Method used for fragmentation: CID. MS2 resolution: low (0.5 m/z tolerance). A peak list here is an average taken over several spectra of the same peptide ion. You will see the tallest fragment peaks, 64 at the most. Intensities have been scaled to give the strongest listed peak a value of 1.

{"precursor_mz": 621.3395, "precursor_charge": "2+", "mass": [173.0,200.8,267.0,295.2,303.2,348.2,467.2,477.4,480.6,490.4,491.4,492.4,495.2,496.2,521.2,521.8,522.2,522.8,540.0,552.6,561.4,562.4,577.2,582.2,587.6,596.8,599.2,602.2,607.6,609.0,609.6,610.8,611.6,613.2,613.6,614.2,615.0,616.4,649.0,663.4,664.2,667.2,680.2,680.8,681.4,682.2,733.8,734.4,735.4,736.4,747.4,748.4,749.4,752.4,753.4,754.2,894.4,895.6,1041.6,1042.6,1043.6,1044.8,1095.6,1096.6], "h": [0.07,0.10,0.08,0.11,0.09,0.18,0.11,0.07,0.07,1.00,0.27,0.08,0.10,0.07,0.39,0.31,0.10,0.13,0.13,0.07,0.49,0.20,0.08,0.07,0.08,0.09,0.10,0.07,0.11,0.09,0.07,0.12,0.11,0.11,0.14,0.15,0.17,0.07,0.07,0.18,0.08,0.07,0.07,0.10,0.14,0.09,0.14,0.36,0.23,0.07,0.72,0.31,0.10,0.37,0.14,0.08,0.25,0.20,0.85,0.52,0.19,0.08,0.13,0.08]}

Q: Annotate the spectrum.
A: 490.4 = y4, 1041.6 = y8, 747.4 = y6, 1042.6 = y8 M+1, 561.4 = y5, 521.2 = y8++, 752.4 = b6, 734.4 = b6-H2O, 748.4 = y6 M+1, 491.4 = y4 M+1, 894.4 = y7, 562.4 = y5 M+1, 663.4 = b5-H2O, 348.2 = b3, 681.4 = b5, 753.4 = b6 M+1, 1095.6 = b9, 467.2 = a4, 495.2 = b4, 1096.6 = b9 M+1, 477.4 = b4-H2O

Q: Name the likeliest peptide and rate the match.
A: TVFFWAPVFK
P(correct): 99%

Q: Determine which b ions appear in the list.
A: b3, b4, b5, b6 and b9.

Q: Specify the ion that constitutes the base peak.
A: The ion observed at m/z 490.4 is y4. It represents the last 4 residues (PVFK), charge 1+.

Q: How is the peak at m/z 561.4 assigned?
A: m/z 561.4, ion y5, the last 5 residues (APVFK), charge 1+.

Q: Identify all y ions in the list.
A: y4, y5, y6, y7 and y8.